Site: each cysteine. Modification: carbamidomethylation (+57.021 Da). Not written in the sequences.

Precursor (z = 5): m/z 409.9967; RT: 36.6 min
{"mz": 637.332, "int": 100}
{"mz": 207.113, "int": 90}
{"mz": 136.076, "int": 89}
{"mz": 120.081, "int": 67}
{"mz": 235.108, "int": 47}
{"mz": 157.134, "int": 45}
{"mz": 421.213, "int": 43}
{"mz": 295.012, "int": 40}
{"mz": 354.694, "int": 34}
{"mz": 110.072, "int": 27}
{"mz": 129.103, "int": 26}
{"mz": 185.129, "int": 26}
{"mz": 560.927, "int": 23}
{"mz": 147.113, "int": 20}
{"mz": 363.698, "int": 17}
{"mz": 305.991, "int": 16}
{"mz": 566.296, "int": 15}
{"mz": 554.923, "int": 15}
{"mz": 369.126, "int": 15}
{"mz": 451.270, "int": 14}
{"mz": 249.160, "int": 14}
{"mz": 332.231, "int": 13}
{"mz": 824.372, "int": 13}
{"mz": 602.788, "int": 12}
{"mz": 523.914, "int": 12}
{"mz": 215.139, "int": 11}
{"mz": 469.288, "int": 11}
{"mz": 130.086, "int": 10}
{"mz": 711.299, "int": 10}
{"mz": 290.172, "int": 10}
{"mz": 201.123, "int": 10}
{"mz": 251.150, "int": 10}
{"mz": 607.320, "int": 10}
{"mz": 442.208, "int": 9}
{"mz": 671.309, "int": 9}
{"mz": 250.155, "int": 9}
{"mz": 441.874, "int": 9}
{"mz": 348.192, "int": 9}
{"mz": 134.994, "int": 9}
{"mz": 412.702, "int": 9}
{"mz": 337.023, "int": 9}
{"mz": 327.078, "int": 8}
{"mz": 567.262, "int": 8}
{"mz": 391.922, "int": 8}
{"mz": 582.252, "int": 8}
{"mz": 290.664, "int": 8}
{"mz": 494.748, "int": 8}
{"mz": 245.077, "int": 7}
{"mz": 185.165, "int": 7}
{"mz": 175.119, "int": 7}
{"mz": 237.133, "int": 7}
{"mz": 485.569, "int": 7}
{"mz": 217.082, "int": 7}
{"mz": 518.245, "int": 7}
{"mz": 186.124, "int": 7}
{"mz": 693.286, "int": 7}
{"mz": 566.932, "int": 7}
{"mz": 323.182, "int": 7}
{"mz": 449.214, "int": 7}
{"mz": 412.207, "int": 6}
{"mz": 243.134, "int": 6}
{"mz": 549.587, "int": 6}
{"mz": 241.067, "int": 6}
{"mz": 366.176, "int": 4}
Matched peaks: a2 207.113, immonium Y 136.076, immonium F 120.081, b2 235.108, y7²⁺ 421.213, y6-H2O²⁺ 354.694, immonium H 110.072, y1-H2O 129.103, y1 147.113, y6²⁺ 363.698, y3 332.231, y10²⁺ 602.788, y13³⁺ 523.914, int. LE-CO 215.139, y4 469.288, y1-NH3 130.086, int. LH 251.150, y11²⁺ 671.309, b3 348.192, b7-H2O²⁺ 412.702, y14³⁺+i 567.262, y5-NH3²⁺ 290.664, y8²⁺ 494.748, int. ED 245.077, y12³⁺ 485.569, int. SE 217.082, int. GK 186.124, y14³⁺ 566.932, int. HGK 323.182, y7-H2O²⁺ 412.207, int. LE 243.134, int. DLH 366.176
Putative peptide: AYLEDLHSEFDEQHGKK - 99%
Modifications: none; Precursor error: -0.9 ppm; Organism: Homo sapiens; Order not shown by the fragments: A1-Y2, S8-E9, E12-Q13, G15-K16

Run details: The sample under study is from Homo sapiens. Spectra were acquired by HCD fragmentation.